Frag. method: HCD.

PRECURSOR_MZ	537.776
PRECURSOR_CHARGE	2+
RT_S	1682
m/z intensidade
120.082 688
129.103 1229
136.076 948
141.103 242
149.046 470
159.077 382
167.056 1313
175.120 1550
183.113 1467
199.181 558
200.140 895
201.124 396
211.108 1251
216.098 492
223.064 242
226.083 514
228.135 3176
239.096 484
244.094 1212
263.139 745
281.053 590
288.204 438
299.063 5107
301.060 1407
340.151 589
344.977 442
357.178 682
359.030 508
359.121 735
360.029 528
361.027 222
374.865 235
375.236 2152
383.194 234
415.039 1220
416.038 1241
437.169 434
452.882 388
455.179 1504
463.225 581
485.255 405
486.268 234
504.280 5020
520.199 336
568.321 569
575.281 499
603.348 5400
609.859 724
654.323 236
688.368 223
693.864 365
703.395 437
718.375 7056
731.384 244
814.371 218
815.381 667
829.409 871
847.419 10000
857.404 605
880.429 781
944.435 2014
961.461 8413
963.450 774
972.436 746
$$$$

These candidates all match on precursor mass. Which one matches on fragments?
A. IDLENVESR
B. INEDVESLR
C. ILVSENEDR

Pick B, INEDVESLR.

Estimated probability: 99%
Fragment matches:
mz,ion
175.120,y1
183.113,SL-H2O internal
200.140,a2
201.124,SL internal
211.108,b2-NH3
216.098,NE-CO internal
226.083,NE-H2O internal
228.135,b2
244.094,NE internal
288.204,y2
340.151,b3-NH3
357.178,b3
359.121,NED internal
375.236,y3
455.179,b4-NH3
486.268,y4-H2O
504.280,y4
603.348,y5
718.375,y6
829.409,y7-H2O
847.419,y7
944.435,y8-NH3
961.461,y8